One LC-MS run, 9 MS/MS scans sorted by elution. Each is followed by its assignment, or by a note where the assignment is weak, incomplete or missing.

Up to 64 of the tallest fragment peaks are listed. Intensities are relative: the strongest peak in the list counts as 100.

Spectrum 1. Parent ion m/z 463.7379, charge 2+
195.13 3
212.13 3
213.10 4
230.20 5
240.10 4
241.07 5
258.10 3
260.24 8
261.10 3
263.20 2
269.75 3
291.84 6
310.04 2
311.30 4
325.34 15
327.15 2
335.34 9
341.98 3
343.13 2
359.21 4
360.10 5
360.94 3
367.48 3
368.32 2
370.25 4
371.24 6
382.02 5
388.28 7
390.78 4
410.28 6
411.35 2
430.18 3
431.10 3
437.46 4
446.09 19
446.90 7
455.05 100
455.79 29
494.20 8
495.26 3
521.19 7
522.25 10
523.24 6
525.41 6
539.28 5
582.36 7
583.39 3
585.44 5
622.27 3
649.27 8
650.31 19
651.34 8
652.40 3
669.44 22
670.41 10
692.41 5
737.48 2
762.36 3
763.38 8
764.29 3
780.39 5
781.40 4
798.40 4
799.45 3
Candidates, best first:
* QESGHQLK (0.98)
Bond coverage: 6 of 7; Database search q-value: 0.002; Stretches of unproven order: L7-K8
Identified fragments:
230.20: a2
240.10: b2-H2O
241.07: b2-NH3
258.10: b2
260.24: y2
325.34: b6-H2O^2+
327.15: b3-H2O
335.34: y6^2+
370.25: y3-H2O
371.24: y3-NH3
388.28: y3
455.05: p-H2O^2+
521.19: b5-H2O
522.25: b5-NH3
525.41: y4
539.28: b5
582.36: y5
583.39: y5 isotope
649.27: b6-H2O
650.31: b6-NH3
669.44: y6
670.41: y6 isotope
762.36: b7-H2O
763.38: b7-NH3
764.29: b7-NH3 isotope
798.40: y7

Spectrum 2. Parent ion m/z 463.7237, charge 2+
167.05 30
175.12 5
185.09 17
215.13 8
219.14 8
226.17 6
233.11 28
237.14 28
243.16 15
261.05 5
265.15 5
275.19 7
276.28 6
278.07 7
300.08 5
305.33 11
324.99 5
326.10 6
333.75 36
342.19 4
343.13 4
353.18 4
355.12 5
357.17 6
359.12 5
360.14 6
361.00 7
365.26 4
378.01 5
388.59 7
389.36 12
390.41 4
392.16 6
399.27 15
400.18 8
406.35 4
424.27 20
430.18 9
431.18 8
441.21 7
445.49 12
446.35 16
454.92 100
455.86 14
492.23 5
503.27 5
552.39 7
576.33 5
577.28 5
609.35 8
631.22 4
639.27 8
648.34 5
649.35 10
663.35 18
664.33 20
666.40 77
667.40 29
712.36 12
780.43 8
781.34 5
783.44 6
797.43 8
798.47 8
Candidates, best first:
* EMGGYNKK (0.95)
Bond coverage: 6 of 7; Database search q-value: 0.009; Stretches of unproven order: none
Identified fragments:
233.11: a2
243.16: b2-H2O
261.05: b2
275.19: y2
300.08: b3-H2O
305.33: y5^2+
333.75: y6^2+
357.17: b4-H2O
389.36: y3
390.41: y3 isotope
399.27: y7^2+
454.92: p-H2O^2+
552.39: y4
609.35: y5
649.35: y6-NH3
666.40: y6
667.40: y6 isotope
797.43: y7

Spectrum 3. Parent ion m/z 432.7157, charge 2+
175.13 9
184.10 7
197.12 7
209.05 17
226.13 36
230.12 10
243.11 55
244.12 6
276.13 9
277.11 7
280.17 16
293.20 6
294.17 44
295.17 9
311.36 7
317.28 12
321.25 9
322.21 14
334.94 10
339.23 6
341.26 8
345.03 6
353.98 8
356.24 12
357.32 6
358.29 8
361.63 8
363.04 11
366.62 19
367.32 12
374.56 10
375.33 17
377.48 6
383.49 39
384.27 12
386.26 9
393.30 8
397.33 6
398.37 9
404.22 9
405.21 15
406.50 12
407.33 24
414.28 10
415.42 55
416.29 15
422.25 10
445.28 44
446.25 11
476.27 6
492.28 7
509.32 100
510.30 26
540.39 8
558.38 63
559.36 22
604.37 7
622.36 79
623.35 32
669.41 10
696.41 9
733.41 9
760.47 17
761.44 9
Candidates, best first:
* NQLSQM[Oxidation]K (0.85)
Bond coverage: 4 of 6; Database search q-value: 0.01; Stretches of unproven order: N1-Q2, M6-K7
Identified fragments:
226.13: b2-NH3
243.11: b2
276.13: y2-H2O
294.17: y2
339.23: b3-NH3
356.24: b3
404.22: y3-H2O
405.21: y3-NH3
422.25: y3
492.28: y4-NH3
509.32: y4
510.30: y4 isotope
604.37: y5-H2O
622.36: y5
623.35: y5 isotope
733.41: y6-NH3

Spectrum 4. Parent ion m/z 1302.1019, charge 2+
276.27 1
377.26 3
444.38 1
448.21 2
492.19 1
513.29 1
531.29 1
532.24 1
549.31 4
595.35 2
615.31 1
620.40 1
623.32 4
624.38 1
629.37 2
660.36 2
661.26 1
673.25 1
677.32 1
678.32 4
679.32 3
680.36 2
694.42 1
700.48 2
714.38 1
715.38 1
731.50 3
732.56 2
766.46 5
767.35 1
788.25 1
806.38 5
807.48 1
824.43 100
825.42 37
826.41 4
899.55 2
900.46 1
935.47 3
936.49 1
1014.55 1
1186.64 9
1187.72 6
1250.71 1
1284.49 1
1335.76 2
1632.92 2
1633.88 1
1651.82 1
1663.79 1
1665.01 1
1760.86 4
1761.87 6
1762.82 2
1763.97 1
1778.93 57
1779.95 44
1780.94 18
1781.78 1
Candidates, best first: none found

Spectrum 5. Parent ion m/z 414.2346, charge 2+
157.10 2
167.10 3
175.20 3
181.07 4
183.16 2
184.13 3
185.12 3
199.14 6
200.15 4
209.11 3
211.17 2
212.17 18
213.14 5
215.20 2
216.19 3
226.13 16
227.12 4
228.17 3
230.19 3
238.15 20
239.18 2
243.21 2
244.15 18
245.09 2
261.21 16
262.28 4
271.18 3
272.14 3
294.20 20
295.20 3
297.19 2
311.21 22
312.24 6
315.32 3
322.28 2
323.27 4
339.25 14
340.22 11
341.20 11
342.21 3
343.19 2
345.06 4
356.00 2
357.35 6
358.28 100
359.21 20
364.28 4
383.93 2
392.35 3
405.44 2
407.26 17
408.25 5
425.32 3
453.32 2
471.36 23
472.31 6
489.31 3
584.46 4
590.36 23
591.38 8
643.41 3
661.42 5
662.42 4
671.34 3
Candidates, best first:
* ENIIPNK (0.50)
Identified fragments:
216.19: a2
226.13: b2-H2O
243.21: y2-H2O
244.15: b2
261.21: y2
339.25: b3-H2O
341.20: y3-NH3
358.28: y3
359.21: y3 isotope
471.36: y4
472.31: y4 isotope
584.46: y5

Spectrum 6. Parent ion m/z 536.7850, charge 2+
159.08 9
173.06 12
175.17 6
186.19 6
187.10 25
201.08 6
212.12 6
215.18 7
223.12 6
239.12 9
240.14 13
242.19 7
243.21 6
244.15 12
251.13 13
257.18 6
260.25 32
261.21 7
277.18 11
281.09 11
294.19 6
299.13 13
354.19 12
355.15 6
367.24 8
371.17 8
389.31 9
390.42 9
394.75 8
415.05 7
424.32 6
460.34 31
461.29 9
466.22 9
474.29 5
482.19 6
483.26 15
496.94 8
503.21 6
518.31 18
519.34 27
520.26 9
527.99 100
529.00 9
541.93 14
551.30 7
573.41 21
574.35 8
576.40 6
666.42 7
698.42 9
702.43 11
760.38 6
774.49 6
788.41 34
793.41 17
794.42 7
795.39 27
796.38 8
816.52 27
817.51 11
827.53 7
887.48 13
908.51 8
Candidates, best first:
* QQNEIAELK (0.98)
Bond coverage: 6 of 8; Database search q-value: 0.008; Stretches of unproven order: L8-K9
Identified fragments:
239.12: b2-H2O
240.14: b2-NH3
242.19: y2-H2O
257.18: b2
260.25: y2
354.19: b3-NH3
371.17: b3
389.31: y3
460.34: y4
461.29: y4 isotope
482.19: b4-H2O
483.26: b4-NH3
527.99: p-H2O^2+
573.41: y5
574.35: y5 isotope
666.42: b6-H2O
702.43: y6
795.39: b7-H2O
816.52: y7
817.51: y7 isotope
908.51: b8-H2O

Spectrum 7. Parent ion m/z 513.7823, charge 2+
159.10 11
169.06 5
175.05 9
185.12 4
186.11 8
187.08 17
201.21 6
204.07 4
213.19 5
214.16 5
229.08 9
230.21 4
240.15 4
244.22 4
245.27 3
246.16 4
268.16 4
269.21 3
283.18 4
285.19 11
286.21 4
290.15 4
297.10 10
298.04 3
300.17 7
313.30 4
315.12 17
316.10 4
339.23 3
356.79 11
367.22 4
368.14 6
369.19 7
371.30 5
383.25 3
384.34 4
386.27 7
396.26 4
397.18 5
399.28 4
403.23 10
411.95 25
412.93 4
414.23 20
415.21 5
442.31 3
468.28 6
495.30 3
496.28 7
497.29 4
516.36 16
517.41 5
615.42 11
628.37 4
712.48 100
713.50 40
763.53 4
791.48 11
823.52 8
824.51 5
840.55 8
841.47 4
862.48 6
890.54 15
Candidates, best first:
* GEQPVIIDR (0.98)
Bond coverage: 7 of 8; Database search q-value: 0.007; Stretches of unproven order: G1-E2
Identified fragments:
159.10: a2
169.06: b2-H2O
175.05: y1
187.08: b2
290.15: y2
297.10: b3-H2O
315.12: b3
356.79: y6^2+
386.27: y3-NH3
403.23: y3
516.36: y4
517.41: y4 isotope
615.42: y5
712.48: y6
713.50: y6 isotope
823.52: y7-NH3
840.55: y7
841.47: y7 isotope

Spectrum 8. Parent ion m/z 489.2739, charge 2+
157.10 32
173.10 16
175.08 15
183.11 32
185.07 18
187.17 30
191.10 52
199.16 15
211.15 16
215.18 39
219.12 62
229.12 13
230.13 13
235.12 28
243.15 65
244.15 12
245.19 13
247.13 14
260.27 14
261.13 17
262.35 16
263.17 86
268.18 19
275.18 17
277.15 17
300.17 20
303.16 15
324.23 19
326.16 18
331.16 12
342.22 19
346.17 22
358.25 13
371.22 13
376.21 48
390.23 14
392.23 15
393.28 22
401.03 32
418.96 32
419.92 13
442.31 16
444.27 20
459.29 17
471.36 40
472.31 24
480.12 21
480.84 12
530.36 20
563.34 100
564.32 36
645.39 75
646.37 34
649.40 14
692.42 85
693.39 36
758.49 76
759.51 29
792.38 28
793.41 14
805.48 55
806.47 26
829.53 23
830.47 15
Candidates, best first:
* ATLEGIAFR (0.85)
Bond coverage: 5 of 8; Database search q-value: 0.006; Stretches of unproven order: A1-T2, G5-I6, A7-F8
Identified fragments:
157.10: y1-H2O
173.10: b2
175.08: y1
268.18: b3-H2O
393.28: y3
563.34: y5
564.32: y5 isotope
692.42: y6
693.39: y6 isotope
805.48: y7
806.47: y7 isotope

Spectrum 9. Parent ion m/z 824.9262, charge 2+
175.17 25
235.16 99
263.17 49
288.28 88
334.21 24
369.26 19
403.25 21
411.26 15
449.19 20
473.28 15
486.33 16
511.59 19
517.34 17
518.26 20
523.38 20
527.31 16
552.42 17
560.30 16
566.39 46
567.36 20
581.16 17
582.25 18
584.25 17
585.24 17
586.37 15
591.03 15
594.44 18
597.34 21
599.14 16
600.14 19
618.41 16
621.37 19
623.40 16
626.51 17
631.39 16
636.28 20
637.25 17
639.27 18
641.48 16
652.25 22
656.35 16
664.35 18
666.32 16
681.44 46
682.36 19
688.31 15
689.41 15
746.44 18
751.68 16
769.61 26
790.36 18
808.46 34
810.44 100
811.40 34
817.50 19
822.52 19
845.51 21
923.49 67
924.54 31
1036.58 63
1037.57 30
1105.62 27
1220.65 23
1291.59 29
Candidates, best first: no confident match

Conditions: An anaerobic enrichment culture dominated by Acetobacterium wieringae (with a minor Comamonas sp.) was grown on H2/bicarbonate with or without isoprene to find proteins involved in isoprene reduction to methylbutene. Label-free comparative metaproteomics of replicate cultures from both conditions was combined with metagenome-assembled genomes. Recorded for this sample: organism: enrichment culture (Acetobacterium wieringae and Comamonas sp.); material: cells; medium: H2/bicarbonate minimal medium; treatment: isoprene; time: 10 days. The proteins underwent trypsin digestion. Which instrument and fragmentation? Orbitrap Fusion Lumos and HCD. Fragment m/z values are accurate only to about 0.5.